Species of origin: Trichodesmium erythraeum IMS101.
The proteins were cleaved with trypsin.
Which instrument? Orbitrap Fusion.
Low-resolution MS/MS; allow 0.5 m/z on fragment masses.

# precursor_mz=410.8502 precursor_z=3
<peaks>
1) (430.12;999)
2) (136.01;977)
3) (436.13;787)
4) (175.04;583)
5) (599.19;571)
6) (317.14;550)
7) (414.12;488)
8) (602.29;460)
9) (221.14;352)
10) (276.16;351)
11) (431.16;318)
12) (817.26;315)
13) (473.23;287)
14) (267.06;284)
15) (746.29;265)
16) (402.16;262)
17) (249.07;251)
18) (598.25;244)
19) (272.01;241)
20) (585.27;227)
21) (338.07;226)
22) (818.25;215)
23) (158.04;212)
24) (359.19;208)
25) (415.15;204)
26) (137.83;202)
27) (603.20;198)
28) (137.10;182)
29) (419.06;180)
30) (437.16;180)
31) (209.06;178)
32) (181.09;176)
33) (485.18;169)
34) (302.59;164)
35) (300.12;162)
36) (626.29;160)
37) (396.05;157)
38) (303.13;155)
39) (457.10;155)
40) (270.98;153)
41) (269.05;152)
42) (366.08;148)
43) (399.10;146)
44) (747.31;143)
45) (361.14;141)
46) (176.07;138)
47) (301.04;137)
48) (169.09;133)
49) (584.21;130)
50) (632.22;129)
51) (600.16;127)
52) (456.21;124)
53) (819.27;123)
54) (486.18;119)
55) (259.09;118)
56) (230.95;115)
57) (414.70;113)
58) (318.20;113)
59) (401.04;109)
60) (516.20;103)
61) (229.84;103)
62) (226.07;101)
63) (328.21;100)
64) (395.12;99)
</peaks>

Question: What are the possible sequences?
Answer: FEHAFYC[Carbamidomethyl]TR
Certainty: near certain

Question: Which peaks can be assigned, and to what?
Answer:
y1: 175.04
y2: 276.16
y3: 436.13
y4: 599.19
y4++: 300.12
y5: 746.29
y6: 817.26
b3: 414.12
b4: 485.18
b5: 632.22
b5++: 317.14
y1-NH3: 158.04
a2: 249.07
b2-H2O or y2-NH3: 259.09
imm. Y: 136.01
y3 iso1: 437.16
y4 iso1: 600.16
y5 iso1: 747.31
y6 iso1: 818.25

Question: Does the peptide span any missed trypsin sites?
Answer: No missed cleavages.